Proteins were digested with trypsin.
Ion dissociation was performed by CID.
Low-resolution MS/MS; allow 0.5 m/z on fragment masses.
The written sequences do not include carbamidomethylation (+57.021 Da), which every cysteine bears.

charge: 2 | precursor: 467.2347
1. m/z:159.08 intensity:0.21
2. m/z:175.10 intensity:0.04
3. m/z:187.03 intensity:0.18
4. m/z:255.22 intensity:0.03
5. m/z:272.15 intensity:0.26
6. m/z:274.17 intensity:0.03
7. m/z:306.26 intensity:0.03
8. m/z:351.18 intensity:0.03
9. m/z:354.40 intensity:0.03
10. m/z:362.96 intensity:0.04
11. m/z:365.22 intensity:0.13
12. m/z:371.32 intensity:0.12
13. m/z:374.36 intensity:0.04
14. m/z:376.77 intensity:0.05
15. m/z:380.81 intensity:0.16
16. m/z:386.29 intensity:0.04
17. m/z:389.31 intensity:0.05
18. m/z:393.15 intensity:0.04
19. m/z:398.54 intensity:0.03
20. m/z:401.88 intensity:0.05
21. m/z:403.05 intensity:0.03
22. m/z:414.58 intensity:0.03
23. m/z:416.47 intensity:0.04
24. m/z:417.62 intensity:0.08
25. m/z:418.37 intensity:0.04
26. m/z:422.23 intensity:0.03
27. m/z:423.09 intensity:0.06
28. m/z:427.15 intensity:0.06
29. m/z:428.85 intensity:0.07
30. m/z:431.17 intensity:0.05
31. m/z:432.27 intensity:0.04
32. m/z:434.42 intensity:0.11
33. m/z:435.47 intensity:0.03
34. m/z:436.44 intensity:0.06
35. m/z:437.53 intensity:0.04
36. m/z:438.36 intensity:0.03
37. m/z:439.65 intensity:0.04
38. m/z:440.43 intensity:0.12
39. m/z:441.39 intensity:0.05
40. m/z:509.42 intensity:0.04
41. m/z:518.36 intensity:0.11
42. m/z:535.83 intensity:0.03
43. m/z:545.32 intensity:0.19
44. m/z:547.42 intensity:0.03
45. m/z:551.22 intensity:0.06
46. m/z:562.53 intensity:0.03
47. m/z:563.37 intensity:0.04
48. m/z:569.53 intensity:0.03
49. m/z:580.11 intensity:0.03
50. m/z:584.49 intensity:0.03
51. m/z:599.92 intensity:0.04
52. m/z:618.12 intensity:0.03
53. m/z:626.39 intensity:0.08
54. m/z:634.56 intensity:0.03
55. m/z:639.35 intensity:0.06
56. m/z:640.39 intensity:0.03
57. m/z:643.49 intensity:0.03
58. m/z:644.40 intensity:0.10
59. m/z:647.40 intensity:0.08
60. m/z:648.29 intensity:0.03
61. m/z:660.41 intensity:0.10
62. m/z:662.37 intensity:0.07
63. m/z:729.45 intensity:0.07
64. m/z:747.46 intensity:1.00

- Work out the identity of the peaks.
  y(1) +R = 175.10 | y(2) +P = 272.15 | y(3) +V = 371.32 | y(5) +SS = 545.32 | y(6) +D = 660.41 | y(7) +S = 747.46 | b(2) +SV = 187.03 | b(3) +S = 274.17 | b(4) +D = 389.31 | b(6) +SS = 563.37 | b(7) +V = 662.37 | y(2)-NH3 = 255.22 | y(7)-H2O = 729.45 | y(7)-H2O²⁺ = 365.22 | b(7)-H2O = 644.40 | a(2) = 159.08

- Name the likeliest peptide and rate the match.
    SVSDSSVPR | 0.99